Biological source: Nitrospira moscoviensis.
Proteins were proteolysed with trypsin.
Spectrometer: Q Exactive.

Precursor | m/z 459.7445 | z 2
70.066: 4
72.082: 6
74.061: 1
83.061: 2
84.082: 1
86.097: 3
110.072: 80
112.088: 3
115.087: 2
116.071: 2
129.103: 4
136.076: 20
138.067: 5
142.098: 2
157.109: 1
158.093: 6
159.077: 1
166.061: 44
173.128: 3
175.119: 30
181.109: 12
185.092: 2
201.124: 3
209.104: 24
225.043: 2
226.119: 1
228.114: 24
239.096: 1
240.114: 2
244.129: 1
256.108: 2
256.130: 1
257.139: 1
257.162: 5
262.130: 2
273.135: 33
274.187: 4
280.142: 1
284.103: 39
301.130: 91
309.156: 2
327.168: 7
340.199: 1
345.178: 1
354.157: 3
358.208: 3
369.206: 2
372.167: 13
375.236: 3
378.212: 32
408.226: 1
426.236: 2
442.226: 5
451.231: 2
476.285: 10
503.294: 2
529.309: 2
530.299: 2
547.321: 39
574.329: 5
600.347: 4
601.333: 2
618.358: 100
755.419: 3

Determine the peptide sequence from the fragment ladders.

Precursor at m/z 459.7445 and 2+, hence neutral mass 917.474 Da.

Reading the y ions from the C-terminus, with water plus a proton (19.018) as the start:
y1 175.119: +156.101 = R
y2 274.187: +99.068 = V
y3 375.236: +101.049 = T
y4 476.285: +101.049 = T
y5 547.321: +71.036 = A
y6 618.358: +71.037 = A
y7 755.419: +137.061 = H
MH+ minus the last y ion: 163.06 = Y

b series (read from the N-terminus; start 1.007, a proton):
b2 301.130: +300.123 = a gap that fits H + Y, or N + W (order open)
b3 372.167: +71.037 = A

It matches YHAATTVR, which is 917.472 Da by calculation.

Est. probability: 0.99
Peak identities: y1 175.119 | y2 274.187 | y3 375.236 | y4 476.285 | y5 547.321 | y6 618.358 | y7 755.419 | y7²⁺ 378.212 | b2 301.130 | b3 372.167 | y1-H2O 157.109 | y1-NH3 158.093 | y2-NH3 257.162 | y3-NH3 358.208 | y5-H2O 529.309 | y5-NH3 530.299 | y6-H2O 600.347 | y6-NH3 601.333 | y7-H2O²⁺ 369.206 | b3-H2O 354.157 | a2 273.135 | parent-NH3²⁺ 451.231 | int(TV-CO) 173.128 | int(HA-CO) 181.109 | int(TV) 201.124 | int(HA) 209.104 | int(AAT-H2O) 226.119 | int(AAT) 244.129 | int(HAA) 280.142 | int(AATT) 345.178 | immonium V 72.082 | immonium T 74.061 | immonium H 110.072 | immonium R-NH3 112.088 | immonium Y 136.076